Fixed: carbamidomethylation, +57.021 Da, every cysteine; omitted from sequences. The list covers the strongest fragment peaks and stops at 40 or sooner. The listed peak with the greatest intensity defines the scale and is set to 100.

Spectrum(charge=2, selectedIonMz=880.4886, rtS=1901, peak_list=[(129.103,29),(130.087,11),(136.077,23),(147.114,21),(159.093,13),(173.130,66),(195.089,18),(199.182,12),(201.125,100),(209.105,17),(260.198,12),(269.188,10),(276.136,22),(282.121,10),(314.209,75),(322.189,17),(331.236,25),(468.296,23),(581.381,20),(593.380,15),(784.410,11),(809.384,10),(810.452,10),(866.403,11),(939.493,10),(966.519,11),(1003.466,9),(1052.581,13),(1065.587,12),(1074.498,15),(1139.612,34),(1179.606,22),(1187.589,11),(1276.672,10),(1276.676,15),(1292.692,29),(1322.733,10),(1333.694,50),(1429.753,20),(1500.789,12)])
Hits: {"SILIGHSLENDLHALK": "99%"}
Backbone bonds with an ion: 13 of 15 | Source protein: Exoribonuclease, putative (PF3D7_1337300, A0A5K1K8K9) | Measured neutral mass: 1758.963 Da
Annotated peaks:
y1 147.11
y2 260.20
y3 331.24
y4 468.30
y5 581.38
y7 810.45
y8 939.49
y9 1052.58
y10 1139.61
y11 1276.67
y12 1333.69
b2 201.13
b3 314.21
b11 1179.61
b12 1292.69
b13 1429.75
b14 1500.79
y1-H2O 129.10
y1-NH3 130.09
a2 173.13
int(GH) 195.09
int(HA) 209.11
int(GHS) 282.12
int(LHA) 322.19

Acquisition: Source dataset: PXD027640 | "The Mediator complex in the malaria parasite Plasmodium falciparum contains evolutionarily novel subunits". The sample was sourced from Plasmodium falciparum 3D7. Experimental condition: strain: 3D7; genotype: PfMed31 HA-tagged; treatment: bait: PfMed31-HA. Digestion of the proteins employed trypsin. The experiment used Q Exactive as its mass spectrometer.